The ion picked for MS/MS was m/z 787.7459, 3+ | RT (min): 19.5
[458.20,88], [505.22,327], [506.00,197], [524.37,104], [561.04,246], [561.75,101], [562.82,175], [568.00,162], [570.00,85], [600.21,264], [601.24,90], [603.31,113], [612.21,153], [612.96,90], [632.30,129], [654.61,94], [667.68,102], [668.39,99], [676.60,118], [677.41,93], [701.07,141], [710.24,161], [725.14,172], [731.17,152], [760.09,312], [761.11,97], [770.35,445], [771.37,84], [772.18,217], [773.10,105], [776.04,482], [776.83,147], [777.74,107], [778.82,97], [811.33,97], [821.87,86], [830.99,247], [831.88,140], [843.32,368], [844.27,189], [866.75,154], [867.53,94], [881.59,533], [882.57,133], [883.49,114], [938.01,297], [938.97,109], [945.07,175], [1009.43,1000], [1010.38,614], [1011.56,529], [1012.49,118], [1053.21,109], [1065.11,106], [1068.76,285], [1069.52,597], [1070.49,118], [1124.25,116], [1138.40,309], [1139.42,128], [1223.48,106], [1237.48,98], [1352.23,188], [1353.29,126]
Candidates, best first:
* SHDFLTAAPIAVEPTTGEVHLR, confident, 99%
Formula: C105H165N29O33; Precursor mass error: +1.4 ppm; Explained intensity: 57%; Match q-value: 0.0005; From protein: Large ribosomal subunit protein bL32 (rpmF, A0A2A4A1V6); Observed mass: 2360.216 Da
Interpreted peaks: {"505.22": "y9(2+)", "562.82": "b11(2+)", "600.21": "b5", "601.24": "b5 isotope", "603.31": "b12-H2O(2+)", "612.21": "b12(2+)", "667.68": "b13-H2O(2+)", "710.24": "y6", "725.14": "b14(2+)", "760.09": "y14(2+)", "772.18": "b7", "773.10": "b7 isotope", "776.04": "b15(2+)", "811.33": "y7", "830.99": "y16(2+)", "843.32": "b8", "844.27": "b8 isotope", "881.59": "y17(2+)", "938.01": "y18(2+)", "1009.43": "y9", "1010.38": "y9 isotope", "1069.52": "y20(2+)", "1138.40": "y10", "1139.42": "y10 isotope", "1223.48": "b12", "1237.48": "y11"}

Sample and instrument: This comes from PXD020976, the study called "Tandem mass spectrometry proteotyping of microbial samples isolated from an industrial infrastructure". Peptides were generated by digestion with trypsin. Recorded on LTQ Orbitrap. MS2 resolution: low (0.5 m/z tolerance).